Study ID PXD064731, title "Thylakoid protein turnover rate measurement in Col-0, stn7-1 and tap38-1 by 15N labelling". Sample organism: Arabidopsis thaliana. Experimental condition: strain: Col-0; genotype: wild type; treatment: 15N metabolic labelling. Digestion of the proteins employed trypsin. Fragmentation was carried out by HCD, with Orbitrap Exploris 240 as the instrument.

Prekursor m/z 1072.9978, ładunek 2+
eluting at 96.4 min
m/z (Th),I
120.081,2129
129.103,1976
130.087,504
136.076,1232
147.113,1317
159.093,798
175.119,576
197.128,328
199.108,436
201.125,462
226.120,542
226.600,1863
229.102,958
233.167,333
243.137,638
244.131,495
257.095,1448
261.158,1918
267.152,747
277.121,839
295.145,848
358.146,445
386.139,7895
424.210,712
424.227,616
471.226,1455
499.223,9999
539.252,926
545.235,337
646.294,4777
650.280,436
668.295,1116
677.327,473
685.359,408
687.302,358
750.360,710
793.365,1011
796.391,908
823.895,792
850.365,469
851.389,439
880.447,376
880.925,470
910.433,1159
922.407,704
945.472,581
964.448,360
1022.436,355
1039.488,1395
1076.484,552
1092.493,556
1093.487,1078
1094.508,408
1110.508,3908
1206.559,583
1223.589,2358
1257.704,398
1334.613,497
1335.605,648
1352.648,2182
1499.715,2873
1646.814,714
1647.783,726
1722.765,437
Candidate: C(pyrocam)LELFFEIAENKEDYNK [75%]; else other [25%]
Peak annotations: 120.081 is imm F | 129.103 is y_1-H2O | 130.087 is y_1-NH3 | 136.076 is imm Y | 147.113 is y_1 | 229.102 is a_2 | 243.137 is LE internal | 244.131 is y_2-NH3 | 257.095 is b_2 | 261.158 is y_2 | 267.152 is FF-CO internal | 277.121 is FE internal | 295.145 is FF internal | 358.146 is a_3 | 386.139 is b_3 | 424.227 is y_3 | 499.223 is b_4 | 539.252 is y_4 | 646.294 is b_5 | 650.280 is y_5-H2O | 668.295 is y_5 | 750.360 is y_12^2+ | 793.365 is b_6 | 796.391 is y_6 | 823.895 is y_13^2+ | 880.447 is y_14^2+ | 910.433 is y_7 | 922.407 is b_7 | 1022.436 is y_8-NH3 | 1039.488 is y_8 | 1092.493 is y_9-H2O | 1093.487 is y_9-NH3 | 1110.508 is y_9 | 1206.559 is y_10-NH3 | 1223.589 is y_10 | 1334.613 is y_11-H2O | 1335.605 is y_11-NH3 | 1352.648 is y_11 | 1499.715 is y_12